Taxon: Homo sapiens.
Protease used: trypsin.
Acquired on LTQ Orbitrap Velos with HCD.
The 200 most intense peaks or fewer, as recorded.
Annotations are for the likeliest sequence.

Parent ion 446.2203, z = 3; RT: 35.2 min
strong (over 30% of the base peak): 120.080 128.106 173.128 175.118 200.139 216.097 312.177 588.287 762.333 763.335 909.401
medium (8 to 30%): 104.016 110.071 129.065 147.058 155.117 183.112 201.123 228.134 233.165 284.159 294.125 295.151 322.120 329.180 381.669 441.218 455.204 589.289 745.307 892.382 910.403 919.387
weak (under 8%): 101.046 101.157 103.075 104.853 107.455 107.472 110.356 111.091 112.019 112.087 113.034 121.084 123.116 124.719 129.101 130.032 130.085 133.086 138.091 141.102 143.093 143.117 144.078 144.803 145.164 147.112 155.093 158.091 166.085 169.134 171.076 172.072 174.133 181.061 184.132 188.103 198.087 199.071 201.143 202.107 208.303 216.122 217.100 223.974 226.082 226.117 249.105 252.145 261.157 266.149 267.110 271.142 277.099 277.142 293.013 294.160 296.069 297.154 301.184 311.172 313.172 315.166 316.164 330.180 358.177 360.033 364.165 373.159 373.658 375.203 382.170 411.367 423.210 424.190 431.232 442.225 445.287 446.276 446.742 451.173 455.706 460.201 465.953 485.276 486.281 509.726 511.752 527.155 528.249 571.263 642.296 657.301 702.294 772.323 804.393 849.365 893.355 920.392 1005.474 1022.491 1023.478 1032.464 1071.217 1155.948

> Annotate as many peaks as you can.
y1 175.118, y2 312.177, y3 441.218, y4 588.287, y5 762.333, y5++ 381.669, y6 909.401, y6++ 455.204, y7 1022.491, b2 201.123, b3 315.166, y1-NH3 158.091, y2-NH3 295.151, y3-H2O 423.210, y3-NH3 424.190, y4-NH3 571.263, y5-NH3 745.307, y5-NH3++ 373.159, y6-NH3 892.382, b2-H2O 183.112, b3-H2O 297.154, a2 173.128, internal-TN-CO 188.103, internal-TN-H2O 198.087, internal-NL-CO 200.139, internal-TN 216.097, internal-NL 228.134, internal-LF-CO 233.165, internal-LF 261.157, internal-EH 267.110, internal-FC[Propionamide]-CO 294.125, internal-TNL-H2O 311.172, internal-FC[Propionamide] 322.120, internal-TNL 329.180, internal-NLF 375.203, immonium H 110.071, immonium R-NH3 112.087, immonium F 120.080, immonium F iso1 121.084, a2 iso1 174.133, internal-NL-CO iso1 201.143, internal-TN iso1 217.100, y5-NH3++ iso1 373.658, y5++ iso1 382.170, y3 iso1 442.225, y6++ iso1 455.706, y4 iso1 589.289, y5 iso1 763.335, y6 iso1 910.403

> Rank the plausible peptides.
VTNLFC[Propionamide]FEHR [high]

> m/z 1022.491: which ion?
For m/z 1022.491, the assignment is y7: the last 7 residues (LFCFEHR), charge 1+.

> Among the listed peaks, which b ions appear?
b2 and b3.

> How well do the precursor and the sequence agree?
Theory gives m/z 446.2204; the error is then -0.2 ppm.